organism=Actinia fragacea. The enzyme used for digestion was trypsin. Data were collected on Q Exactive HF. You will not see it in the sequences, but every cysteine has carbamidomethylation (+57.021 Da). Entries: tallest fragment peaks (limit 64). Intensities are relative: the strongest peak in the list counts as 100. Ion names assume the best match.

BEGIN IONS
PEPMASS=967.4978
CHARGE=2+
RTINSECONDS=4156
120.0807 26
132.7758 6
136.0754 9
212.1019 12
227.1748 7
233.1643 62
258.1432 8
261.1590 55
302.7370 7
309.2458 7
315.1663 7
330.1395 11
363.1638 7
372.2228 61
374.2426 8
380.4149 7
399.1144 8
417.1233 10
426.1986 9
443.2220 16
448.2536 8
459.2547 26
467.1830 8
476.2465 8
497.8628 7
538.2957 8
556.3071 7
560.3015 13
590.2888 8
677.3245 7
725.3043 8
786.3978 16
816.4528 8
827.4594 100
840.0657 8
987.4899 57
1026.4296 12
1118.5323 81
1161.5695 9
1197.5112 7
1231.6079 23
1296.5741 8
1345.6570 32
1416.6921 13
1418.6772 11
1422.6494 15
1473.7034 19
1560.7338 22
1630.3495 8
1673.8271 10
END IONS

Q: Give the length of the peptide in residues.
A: The peptide is 19 residues long.

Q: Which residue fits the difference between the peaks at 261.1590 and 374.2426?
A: The gap equals 113.0836 and corresponds to leucine or isoleucine (L/I), which has a residue mass of 113.0841.

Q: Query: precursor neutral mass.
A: Using (m/z − 1.00728) × 2, the mass is 1932.981 Da.

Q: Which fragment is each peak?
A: 372.2228: y4, 459.2547: y5, 560.3015: y6, 827.4594: y9, 987.4899: y10, 1118.5323: y11, 1231.6079: y12, 1345.6570: y13, 1416.6921: y14, 1473.7034: y15, 1560.7338: y16, 1673.8271: y17, 261.1590: b2, 374.2426: b3, 816.4528: b8, 258.1432: y3-17, 233.1643: a2, 227.1748: int. IL, 330.1395: int. SGAN, 120.0807: Imm-F

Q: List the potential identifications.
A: FILSGANIMCPGLTSPGAK [99%]